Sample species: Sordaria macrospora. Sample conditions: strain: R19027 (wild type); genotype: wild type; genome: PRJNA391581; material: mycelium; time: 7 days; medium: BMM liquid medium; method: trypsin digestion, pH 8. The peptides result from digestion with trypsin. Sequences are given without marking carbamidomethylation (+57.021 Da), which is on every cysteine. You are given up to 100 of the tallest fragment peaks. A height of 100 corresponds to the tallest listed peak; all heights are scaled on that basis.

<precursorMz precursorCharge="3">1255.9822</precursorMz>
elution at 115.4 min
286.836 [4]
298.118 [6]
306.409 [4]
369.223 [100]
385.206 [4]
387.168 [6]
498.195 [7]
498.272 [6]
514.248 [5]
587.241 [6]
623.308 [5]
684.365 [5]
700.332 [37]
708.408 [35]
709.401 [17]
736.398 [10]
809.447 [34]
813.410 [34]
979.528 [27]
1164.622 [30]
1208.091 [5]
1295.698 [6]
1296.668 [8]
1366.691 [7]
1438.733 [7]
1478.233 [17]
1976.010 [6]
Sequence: EWEAALLPPSAQAAINQPLDAAAAAMGQGITPLEPPR
Assignment confidence: probable
Alternatives: none found
Formula: C167H265N45O52S | Monoisotopic mass: 3764.9196 Da | Precursor error: +1.4 ppm | Matched intensity: 79% | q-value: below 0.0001 | Source protein: DUF8004 domain-containing protein (SMACR_00602, A0A8S8ZHC0) | Protein positions: 850-886 | Neutral mass: 3764.925 Da | Order not shown by the fragments: E1-A5, P8-Q17, P18-A24, G27-I30, P32-L33, P35-R37
Fragment annotation:
mz,ion
369.223,y3
498.272,y4
708.408,y6
809.447,y7
1164.622,y11
1295.698,y12
1366.691,y13
1976.010,y20
587.241,b5
700.332,b6
813.410,b7
979.528,y20-H2O²⁺
298.118,b2-H2O
498.195,b4-H2O
385.206,int EAAL